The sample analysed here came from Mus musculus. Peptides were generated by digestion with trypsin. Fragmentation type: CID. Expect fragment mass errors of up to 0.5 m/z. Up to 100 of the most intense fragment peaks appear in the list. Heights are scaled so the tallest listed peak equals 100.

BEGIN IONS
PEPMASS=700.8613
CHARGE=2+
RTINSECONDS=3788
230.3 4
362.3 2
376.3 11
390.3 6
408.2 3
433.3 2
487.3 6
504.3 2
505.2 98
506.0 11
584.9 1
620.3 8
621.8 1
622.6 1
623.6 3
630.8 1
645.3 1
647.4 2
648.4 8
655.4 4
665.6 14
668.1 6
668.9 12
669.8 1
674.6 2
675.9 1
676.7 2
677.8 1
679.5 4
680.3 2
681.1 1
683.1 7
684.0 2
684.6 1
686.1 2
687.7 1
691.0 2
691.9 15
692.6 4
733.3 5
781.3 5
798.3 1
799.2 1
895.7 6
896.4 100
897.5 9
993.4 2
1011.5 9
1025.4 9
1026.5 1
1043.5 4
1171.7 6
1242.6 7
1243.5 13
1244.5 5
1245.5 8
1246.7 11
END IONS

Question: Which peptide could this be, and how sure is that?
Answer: (+229.16)-C(+57.02)DYLDEK(+229.16) (prob. 99%)

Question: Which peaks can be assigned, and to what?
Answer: 376.3 (y1); 620.3 (y3); 733.3 (y4); 1011.5 (y6); 390.3 (b1); 668.1 (b3); 781.3 (b4); 1025.4 (b6); 362.3 (a1); 505.2 (y2 or b2); 896.4 (y5 or b5); 691.9 (precursor-H2O++); 1026.5 (b6 isotope)

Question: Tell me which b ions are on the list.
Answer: b1, b3, b4 and b6.

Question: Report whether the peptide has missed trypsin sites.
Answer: There are none.

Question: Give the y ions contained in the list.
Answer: y1, y3, y4 and y6.

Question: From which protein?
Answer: Adenylate cyclase type 3 (Adcy3, Q8VHH7), residues 479 to 485.